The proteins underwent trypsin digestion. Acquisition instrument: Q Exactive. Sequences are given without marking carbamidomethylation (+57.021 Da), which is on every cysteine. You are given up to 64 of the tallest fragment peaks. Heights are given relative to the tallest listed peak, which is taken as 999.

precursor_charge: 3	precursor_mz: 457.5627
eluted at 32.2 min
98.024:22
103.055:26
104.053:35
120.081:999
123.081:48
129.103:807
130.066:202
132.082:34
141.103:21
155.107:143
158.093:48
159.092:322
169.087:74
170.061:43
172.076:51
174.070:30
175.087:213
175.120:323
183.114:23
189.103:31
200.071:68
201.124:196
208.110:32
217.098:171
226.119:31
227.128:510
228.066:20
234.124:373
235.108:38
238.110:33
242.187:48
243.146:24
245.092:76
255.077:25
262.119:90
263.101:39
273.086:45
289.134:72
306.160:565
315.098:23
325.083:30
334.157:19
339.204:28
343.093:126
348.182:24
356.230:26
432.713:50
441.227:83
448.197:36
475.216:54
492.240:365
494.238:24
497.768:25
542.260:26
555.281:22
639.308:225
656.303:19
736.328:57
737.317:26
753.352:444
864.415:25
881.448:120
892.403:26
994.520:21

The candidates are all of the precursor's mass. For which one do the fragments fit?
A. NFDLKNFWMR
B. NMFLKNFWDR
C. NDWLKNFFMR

Option A.

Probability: 99%
Assignments: immonium M = 104.053, immonium F = 120.081, y1-NH3 = 158.093, immonium W = 159.092, y1 = 175.120, a2 = 234.124, int. FD-CO = 235.108, y3-NH3²⁺ = 238.110, int. LK = 242.187, int. KN = 243.146, b2-NH3 = 245.092, b2 = 262.119, int. FD = 263.101, y2-NH3 = 289.134, y2 = 306.160, int. FW = 334.157, int. LKN = 356.230, y6-NH3²⁺ = 432.713, y6²⁺ = 441.227, int. NFW = 448.197, y3-NH3 = 475.216, y3 = 492.240, y7²⁺ = 497.768, y8²⁺ = 555.281, y4 = 639.308, y5-NH3 = 736.328, y5 = 753.352, y6-NH3 = 864.415, y6 = 881.448